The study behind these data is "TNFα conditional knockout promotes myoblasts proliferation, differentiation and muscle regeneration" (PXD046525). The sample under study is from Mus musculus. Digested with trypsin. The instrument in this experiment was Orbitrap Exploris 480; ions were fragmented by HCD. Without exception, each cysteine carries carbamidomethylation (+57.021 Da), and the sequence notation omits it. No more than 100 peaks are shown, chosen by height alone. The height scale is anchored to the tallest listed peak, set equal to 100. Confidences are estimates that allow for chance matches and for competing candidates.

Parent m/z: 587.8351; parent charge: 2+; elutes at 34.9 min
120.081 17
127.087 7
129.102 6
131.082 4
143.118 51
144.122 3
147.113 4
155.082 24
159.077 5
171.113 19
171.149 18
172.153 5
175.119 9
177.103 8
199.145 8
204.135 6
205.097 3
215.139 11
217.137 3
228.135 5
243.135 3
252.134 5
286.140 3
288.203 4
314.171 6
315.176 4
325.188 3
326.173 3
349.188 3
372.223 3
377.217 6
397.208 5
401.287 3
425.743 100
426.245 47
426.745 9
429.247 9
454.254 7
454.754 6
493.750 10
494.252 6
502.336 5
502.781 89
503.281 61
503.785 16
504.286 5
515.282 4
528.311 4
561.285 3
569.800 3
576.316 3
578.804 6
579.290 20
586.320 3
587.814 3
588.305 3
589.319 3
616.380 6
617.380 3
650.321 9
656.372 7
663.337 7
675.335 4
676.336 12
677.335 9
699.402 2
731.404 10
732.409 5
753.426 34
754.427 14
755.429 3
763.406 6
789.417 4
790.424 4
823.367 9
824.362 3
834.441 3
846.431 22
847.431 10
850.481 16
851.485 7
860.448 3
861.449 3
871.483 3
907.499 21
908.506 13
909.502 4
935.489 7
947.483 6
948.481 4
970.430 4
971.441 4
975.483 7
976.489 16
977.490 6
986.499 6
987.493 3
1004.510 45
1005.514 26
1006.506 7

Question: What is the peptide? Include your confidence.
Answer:
1) GLPGPPGAVGPAGK 0.99

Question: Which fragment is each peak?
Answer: 147.113 (y1); 204.135 (y2); 372.223 (y4); 429.247 (y5); 528.311 (y6); 656.372 (y8); 753.426 (y9); 377.217 (y9(2+)); 850.481 (y10); 425.743 (y10(2+)); 907.499 (y11); 454.254 (y11(2+)); 502.781 (y12(2+)); 171.113 (b2); 325.188 (b4); 576.316 (b7); 129.102 (y1-18); 143.118 (a2); 127.087 (internal-PG-28); 155.082 (internal-PG); 252.134 (internal-PGP); 349.188 (internal-PGPP); 144.122 (a2+i); 426.245 (y10(2+)+i); 426.745 (y10(2+)+2i); 454.754 (y11(2+)+i); 503.281 (y12(2+)+i); 503.785 (y12(2+)+2i); 504.286 (y12(2+)+3i); 754.427 (y9+i); 755.429 (y9+2i); 851.485 (y10+i); 908.506 (y11+i); 909.502 (y11+2i)
Likely also present: GLGTDDNTLIR (2+, m/z 587.81): 175.119 (y1); 228.135 (b3); 288.203 (y2); 401.287 (y3); 502.336 (y4); 616.380 (y5); 731.404 (y6); 846.431 (y7); 947.483 (y8)